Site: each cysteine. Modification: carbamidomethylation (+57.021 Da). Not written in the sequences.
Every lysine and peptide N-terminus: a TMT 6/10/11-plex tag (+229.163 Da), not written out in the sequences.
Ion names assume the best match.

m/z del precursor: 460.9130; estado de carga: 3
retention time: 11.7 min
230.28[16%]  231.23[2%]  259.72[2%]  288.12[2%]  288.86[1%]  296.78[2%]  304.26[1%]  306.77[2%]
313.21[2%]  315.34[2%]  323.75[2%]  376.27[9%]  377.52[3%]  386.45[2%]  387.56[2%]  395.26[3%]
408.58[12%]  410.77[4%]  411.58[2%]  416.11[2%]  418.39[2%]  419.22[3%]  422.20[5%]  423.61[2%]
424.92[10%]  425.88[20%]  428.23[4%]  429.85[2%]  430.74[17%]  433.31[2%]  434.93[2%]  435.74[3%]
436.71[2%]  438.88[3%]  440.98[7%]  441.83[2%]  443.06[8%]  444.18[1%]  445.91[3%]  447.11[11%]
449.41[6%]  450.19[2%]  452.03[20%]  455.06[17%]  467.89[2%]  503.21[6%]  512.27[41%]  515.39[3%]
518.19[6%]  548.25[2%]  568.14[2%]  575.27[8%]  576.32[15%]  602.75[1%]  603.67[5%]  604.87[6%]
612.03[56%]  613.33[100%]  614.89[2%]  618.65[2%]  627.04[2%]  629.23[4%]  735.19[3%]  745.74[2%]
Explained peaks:
* 455.06 = precursor-H2O³⁺
* 447.11 = b2
* 424.92 = b6²⁺
* 376.27 = y1
* 575.27 = b4
* 518.19 = b3
* 503.21 = b7²⁺
* 419.22 = a2
* 735.19 = b5
* 467.89 = y6²⁺
Proposed sequence: GCAGCNRK
Confidence: 0.90
Competing matches: nothing close
Formula: C49[13C]8H99N17[15N]2O16S2 | Monoisotopic mass: 1379.7168 Da | Precursor error: +0.3 ppm | Share of listed intensity explained: 15% | Cleavages seen: 6 of 7 | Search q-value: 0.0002 | Observed mass: 1379.717 Da

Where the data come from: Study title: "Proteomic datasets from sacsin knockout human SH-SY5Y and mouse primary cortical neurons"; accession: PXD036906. Taxon: Mus musculus. Peptides were generated by digestion with trypsin. Fragmentation | CID. Low-resolution MS/MS; allow 0.5 m/z on fragment masses.